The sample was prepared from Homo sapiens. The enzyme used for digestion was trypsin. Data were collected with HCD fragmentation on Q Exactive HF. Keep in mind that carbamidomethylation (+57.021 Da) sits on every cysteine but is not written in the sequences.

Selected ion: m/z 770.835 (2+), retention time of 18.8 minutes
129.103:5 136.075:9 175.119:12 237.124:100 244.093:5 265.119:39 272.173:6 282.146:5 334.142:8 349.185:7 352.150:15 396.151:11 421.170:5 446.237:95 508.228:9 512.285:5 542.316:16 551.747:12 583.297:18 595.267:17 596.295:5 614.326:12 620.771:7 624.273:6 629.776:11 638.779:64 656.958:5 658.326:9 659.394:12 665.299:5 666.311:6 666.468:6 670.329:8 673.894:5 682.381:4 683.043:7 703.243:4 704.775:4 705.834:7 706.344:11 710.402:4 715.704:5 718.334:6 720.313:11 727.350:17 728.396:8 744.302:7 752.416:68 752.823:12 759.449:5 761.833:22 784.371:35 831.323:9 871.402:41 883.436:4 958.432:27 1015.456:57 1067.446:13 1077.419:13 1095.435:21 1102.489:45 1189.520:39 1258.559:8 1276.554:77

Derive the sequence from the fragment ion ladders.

Precursor m/z 770.835 at 2+ works out to 1539.655 Da neutral mass.

y series from the C-terminal end, starting value H2O + H+ (19.018):
y1 175.119: +156.101 = R
y3 349.185: +174.066 = a mass that would fit S + S
y4 446.237: +97.052 = P
y5 583.297: +137.060 = H
y6 670.329: +87.032 = S
y7 727.350: +57.021 = G
y8 784.371: +57.021 = G
y9 871.402: +87.031 = S
y10 958.432: +87.030 = S
y11 1015.456: +57.024 = G
y12 1102.489: +87.033 = S
y13 1189.520: +87.031 = S
y14 1276.554: +87.034 = S
From the last y ion up to MH+: 264.11 = a gap that may be T + Y (this step gives no order)

Take a proton (1.007) as the start and read the b series from the N-terminus:
b2 265.119: +264.112 = a gap that may be T + Y (this step gives no order)
b3 352.150: +87.031 = S
b ion 1095.435: +743.285 = an unread stretch

What the steps support is (264.112 Da)SSSGSSGGSHP(174.066 Da)R; they leave the rest open.

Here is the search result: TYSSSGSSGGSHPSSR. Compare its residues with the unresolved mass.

264.112 = TY (calculated 264.111)
174.066 = SS (calculated 174.064)
Whole peptide: calculated 1539.655 Da, measured 1539.655.

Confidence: very high, 99%
What each peak is: 136.075 is imm(Y) | 175.119 is y1 | 237.124 is a2 | 265.119 is b2 | 334.142 is b3-H2O | 349.185 is y3 | 352.150 is b3 | 421.170 is b4-H2O | 446.237 is y4 | 508.228 is y11 2+ | 551.747 is y12 2+ | 583.297 is y5 | 595.267 is y13 2+ | 629.776 is y14-H2O 2+ | 638.779 is y14 2+ | 670.329 is y6 | 720.313 is y15 2+ | 727.350 is y7 | 761.833 is prec-H2O 2+ | 784.371 is y8 | 871.402 is y9 | 958.432 is y10 | 1015.456 is y11 | 1067.446 is a12 | 1077.419 is b12-H2O | 1095.435 is b12 | 1102.489 is y12 | 1189.520 is y13 | 1276.554 is y14